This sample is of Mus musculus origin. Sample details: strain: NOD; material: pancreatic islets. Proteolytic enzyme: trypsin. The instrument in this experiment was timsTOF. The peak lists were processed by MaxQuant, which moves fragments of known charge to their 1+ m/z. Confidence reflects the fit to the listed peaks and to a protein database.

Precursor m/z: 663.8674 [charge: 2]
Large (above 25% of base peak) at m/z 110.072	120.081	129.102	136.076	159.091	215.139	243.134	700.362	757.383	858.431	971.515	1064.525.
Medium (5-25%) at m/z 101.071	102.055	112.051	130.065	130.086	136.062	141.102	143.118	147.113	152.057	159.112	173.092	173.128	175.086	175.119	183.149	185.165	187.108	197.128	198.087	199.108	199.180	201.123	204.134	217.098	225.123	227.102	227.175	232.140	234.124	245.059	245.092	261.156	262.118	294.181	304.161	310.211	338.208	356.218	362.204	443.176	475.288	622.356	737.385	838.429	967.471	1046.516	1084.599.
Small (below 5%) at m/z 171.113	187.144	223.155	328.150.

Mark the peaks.
- y1, 175.12
- y2, 304.16
- y6, 700.36
- y7, 757.38
- y8, 858.43
- y9, 971.52
- y10, 1084.60
- b2, 243.13
- b3, 356.22
- b2-H2O, 225.12
- b3-H2O, 338.21
- a1, 102.06
- a2, 215.14

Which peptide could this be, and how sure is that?
ELLLTGPGLEER
Probability correct: 99%

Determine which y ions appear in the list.
y1, y2, y6, y7, y8, y9 and y10.

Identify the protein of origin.
Leucine-rich repeat-containing protein 47 (Lrrc47, Q505F5), residues 25 to 36.